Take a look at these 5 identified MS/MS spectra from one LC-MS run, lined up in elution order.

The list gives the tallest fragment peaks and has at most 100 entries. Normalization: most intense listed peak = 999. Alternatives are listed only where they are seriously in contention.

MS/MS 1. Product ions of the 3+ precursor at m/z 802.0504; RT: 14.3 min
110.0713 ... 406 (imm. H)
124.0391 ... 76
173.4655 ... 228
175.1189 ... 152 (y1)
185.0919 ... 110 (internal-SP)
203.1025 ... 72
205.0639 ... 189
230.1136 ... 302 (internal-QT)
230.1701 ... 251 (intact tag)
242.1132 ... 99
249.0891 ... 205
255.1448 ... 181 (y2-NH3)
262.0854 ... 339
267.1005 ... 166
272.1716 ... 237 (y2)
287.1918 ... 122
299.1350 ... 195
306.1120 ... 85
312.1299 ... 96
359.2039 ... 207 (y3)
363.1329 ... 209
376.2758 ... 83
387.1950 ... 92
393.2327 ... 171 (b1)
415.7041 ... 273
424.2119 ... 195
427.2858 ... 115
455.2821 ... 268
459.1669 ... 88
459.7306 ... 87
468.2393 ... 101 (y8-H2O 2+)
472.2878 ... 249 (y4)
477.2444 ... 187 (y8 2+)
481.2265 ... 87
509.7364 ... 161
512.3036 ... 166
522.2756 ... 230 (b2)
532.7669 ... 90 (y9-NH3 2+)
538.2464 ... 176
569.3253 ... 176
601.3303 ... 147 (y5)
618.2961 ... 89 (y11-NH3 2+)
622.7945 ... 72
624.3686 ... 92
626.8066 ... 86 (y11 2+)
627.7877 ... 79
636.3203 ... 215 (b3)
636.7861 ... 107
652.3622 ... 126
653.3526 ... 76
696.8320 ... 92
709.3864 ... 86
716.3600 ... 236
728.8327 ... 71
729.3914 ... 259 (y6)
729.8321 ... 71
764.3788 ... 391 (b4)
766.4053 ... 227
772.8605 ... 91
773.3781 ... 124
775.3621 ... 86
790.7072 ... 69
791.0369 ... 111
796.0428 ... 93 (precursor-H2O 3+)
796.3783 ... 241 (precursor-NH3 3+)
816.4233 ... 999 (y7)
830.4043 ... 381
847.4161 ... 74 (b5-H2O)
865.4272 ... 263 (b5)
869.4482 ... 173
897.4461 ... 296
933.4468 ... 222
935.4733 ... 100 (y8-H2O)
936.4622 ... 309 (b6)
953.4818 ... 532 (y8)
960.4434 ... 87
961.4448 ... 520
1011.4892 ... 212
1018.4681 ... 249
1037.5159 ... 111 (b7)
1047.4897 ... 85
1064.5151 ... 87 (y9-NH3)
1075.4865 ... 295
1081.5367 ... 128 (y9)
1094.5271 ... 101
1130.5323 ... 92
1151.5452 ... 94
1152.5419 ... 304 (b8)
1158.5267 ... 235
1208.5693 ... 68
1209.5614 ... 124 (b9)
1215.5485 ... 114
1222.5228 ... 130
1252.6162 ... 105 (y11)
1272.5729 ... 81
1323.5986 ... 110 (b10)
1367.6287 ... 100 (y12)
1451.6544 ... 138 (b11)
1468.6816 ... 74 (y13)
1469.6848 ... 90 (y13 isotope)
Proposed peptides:
1) (+229.16)-YENQTATDGNQHSQELSPR	0.99

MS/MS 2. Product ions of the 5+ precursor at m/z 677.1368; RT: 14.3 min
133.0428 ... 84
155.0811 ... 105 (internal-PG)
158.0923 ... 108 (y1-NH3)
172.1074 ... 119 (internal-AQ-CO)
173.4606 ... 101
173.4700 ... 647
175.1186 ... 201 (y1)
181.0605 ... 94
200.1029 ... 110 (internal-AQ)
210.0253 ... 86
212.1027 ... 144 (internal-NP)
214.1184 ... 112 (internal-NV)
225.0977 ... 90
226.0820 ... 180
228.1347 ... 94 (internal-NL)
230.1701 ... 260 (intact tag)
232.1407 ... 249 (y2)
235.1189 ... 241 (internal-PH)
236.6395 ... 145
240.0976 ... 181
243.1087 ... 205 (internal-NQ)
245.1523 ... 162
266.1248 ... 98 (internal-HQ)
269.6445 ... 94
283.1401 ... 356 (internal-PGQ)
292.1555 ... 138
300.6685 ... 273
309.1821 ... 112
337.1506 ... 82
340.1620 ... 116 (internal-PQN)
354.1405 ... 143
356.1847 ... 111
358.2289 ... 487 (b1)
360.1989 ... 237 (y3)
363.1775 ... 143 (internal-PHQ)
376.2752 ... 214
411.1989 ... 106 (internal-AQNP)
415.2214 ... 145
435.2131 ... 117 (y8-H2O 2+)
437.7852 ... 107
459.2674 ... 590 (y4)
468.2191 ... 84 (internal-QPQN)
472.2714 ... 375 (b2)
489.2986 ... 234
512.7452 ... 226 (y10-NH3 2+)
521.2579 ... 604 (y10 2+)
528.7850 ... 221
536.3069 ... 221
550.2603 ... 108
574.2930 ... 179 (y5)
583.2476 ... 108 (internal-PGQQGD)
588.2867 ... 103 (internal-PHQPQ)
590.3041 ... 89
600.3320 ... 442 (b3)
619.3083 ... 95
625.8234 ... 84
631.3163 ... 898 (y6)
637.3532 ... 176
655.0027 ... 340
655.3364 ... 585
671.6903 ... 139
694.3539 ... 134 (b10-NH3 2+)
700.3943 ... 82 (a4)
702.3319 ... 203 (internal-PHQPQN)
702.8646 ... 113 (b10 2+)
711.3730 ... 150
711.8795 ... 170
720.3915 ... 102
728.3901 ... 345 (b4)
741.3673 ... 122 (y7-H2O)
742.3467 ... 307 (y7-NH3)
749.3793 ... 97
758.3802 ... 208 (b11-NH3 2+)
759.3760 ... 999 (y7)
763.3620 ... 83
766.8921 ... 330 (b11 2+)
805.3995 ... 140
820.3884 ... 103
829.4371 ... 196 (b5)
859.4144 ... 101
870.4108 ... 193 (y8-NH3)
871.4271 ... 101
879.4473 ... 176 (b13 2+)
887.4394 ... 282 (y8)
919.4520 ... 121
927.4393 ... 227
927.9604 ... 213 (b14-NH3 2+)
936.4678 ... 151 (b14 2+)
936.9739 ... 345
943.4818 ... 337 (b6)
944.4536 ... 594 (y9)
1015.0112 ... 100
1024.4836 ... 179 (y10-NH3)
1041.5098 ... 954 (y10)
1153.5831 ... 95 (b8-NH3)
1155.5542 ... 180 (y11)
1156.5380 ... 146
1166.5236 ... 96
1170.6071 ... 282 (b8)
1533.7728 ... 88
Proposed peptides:
1) (+229.16)-QNQQTNLNPHQPQNVGAQNPGQQGDVQGR	0.99

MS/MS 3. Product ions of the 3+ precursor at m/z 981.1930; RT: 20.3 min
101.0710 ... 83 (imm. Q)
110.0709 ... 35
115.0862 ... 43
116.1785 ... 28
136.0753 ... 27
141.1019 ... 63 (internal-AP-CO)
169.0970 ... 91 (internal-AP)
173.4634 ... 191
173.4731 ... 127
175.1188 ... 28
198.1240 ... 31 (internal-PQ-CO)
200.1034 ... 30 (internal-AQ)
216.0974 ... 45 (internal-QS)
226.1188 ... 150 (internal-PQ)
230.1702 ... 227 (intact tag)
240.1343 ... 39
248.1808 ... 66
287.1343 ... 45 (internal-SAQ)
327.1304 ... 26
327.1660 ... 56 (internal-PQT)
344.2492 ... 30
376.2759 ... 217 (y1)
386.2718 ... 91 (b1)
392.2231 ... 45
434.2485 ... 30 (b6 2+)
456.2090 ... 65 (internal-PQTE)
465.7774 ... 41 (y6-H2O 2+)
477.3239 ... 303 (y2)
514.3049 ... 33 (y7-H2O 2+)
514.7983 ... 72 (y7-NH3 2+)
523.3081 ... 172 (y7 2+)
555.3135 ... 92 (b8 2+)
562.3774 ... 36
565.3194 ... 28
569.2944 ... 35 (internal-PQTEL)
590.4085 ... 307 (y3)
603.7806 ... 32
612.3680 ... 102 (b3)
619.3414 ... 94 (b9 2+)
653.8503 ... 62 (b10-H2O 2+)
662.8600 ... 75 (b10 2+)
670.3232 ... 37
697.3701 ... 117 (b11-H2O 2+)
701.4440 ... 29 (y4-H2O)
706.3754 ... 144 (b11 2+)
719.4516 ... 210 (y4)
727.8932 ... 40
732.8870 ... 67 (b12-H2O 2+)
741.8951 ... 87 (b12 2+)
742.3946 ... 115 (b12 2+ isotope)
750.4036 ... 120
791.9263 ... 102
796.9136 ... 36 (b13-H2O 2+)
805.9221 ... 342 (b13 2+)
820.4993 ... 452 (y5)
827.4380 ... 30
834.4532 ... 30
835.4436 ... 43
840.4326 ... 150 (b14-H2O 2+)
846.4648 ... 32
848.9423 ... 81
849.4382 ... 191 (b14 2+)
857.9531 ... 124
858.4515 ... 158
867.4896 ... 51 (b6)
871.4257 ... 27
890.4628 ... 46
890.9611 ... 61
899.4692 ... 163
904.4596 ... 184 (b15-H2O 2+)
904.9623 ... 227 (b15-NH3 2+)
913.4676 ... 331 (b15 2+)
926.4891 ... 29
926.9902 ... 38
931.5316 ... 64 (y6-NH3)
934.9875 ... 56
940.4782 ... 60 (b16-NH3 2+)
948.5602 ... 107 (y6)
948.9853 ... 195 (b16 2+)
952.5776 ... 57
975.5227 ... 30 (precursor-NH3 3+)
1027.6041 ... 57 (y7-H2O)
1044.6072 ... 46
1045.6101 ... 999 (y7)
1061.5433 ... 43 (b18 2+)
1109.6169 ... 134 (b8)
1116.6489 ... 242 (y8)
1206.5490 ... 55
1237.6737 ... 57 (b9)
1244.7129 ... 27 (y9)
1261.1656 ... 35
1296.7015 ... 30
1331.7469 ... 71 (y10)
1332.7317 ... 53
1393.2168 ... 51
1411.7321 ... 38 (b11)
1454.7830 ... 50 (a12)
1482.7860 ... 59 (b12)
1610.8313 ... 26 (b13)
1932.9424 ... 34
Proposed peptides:
1) (+229.16)-RPEPSAIEQSSAQSQAPQTELTK(+229.16)	0.99

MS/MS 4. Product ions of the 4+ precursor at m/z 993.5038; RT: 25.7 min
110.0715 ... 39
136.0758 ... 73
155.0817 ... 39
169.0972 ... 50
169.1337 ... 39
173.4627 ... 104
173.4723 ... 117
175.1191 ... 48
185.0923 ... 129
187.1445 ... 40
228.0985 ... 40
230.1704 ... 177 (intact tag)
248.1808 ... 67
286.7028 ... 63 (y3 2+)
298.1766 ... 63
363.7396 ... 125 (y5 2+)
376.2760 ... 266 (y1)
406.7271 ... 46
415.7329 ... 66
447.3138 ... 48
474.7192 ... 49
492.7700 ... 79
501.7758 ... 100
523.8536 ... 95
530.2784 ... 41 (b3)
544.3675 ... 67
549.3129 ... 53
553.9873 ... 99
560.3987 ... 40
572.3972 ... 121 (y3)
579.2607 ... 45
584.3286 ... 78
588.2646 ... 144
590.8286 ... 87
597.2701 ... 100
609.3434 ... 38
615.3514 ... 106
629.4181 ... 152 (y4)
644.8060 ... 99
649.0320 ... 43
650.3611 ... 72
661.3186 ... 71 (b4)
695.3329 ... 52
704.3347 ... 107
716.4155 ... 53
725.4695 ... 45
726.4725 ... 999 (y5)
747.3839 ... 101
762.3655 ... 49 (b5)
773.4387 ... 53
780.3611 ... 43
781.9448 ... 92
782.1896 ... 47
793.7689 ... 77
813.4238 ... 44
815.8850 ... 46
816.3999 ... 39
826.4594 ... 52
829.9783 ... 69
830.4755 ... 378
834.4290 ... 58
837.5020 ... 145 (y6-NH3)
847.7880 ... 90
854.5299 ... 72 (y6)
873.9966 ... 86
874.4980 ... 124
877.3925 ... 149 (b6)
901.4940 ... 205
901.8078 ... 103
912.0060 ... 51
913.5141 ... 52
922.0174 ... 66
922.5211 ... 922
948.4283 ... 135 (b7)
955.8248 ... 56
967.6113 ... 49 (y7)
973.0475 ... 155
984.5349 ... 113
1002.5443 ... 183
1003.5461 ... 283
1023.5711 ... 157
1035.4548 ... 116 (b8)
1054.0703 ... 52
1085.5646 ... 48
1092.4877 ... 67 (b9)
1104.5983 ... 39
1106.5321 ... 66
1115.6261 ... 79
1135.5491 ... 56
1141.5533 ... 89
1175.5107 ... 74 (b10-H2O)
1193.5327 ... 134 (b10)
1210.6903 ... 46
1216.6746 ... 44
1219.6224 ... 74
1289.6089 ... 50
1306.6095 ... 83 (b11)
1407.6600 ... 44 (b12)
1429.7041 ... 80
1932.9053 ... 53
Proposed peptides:
1) (+229.16)-NDAMTDASGTLTSTATTGTSSSASGSTANGAIQPGPVK(+229.16)	0.90

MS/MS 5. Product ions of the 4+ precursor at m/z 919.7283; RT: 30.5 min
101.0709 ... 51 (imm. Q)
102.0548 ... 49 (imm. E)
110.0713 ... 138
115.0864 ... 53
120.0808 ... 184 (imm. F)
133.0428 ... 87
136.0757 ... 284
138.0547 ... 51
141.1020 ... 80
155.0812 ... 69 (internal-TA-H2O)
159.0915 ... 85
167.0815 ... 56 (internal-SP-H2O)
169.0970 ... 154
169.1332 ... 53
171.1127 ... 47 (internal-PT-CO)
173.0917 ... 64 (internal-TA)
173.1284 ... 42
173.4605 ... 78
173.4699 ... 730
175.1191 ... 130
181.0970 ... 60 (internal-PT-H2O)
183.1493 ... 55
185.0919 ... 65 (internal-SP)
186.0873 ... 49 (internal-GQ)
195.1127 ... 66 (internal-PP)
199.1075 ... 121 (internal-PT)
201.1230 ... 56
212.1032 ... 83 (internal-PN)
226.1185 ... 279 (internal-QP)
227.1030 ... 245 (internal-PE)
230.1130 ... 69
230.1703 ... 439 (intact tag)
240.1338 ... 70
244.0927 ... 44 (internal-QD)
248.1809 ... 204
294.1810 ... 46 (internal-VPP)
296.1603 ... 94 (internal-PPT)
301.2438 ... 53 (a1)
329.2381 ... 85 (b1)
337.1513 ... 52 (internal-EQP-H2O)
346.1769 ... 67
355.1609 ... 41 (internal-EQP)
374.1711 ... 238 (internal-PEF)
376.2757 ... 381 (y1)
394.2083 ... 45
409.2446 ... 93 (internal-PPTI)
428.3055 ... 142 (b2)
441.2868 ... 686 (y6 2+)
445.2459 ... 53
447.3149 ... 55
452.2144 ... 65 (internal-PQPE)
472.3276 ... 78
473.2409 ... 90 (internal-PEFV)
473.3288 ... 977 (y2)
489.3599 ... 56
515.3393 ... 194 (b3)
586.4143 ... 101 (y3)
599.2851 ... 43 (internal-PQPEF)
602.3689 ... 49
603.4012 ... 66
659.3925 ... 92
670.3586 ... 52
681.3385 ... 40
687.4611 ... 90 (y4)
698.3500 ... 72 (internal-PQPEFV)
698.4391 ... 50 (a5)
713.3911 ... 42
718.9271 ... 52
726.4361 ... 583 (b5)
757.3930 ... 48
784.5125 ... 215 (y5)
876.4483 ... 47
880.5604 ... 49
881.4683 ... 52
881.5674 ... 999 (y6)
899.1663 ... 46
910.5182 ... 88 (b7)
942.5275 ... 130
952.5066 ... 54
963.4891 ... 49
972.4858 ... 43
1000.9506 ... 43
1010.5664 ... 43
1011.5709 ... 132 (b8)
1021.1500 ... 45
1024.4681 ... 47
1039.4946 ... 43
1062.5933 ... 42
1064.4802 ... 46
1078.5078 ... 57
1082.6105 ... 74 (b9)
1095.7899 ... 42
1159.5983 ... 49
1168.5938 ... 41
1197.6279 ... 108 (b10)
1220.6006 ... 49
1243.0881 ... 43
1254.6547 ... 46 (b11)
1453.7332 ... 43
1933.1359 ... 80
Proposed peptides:
1) (+229.16)-VVSPNPSTADGQDGTNAEQPQPEFVPPTIPK(+229.16)	0.99

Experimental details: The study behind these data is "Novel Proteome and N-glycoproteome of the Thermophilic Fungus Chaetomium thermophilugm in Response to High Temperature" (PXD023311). The sample under study is from Thermochaetoides thermophila. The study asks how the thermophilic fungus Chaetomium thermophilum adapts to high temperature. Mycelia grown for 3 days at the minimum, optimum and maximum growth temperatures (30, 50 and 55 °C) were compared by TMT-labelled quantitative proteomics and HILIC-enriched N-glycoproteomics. Peptides were produced with trypsin as the protease. Fragmentation was carried out by HCD, with Q Exactive Plus as the instrument.